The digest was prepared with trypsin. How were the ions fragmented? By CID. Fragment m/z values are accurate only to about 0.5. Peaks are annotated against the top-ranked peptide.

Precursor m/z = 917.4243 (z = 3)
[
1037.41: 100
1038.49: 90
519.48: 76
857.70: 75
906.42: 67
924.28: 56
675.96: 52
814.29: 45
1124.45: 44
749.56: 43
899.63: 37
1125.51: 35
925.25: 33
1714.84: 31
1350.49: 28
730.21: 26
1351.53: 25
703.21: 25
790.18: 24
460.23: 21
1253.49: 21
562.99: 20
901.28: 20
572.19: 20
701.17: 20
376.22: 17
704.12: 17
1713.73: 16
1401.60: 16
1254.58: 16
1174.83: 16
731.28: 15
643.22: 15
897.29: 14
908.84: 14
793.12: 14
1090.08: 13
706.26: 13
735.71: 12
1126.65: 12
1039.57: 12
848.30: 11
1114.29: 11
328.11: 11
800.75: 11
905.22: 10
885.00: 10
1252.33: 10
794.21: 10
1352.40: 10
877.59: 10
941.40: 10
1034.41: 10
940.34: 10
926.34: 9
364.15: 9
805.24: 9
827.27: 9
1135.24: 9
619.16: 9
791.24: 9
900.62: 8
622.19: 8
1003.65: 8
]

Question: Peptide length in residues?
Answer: Peptide length = 22 residues.

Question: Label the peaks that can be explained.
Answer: 572.19 [y4]; 643.22 [y5]; 730.21 [y6]; 940.34 [y8]; 1037.41 [y9]; 519.48 [y9²⁺]; 1124.45 [y10]; 1253.49 [y11]; 701.17 [y12²⁺]; 619.16 [b3]; 706.26 [b4]; 793.12 [b5]; 924.28 [b6]; 1350.49 [b10]; 675.96 [b10²⁺]; 749.56 [b11²⁺]; 814.29 [b12²⁺]; 1713.73 [b13]; 857.70 [b13²⁺]; 1090.08 [b18²⁺]; 848.30 [b13-H2O²⁺]; 460.23 [a2]; 731.28 [y6 13C]; 925.25 [b6 13C]; 1125.51 [y10 13C]; 1254.58 [y11 13C]; 1351.53 [b10 13C]

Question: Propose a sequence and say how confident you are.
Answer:
  (+229.16)-EEMSSMPDDVFESPPLSASYFR, probability 0.99

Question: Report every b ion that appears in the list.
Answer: b3, b4, b5, b6, b10, b11, b12, b13 and b18.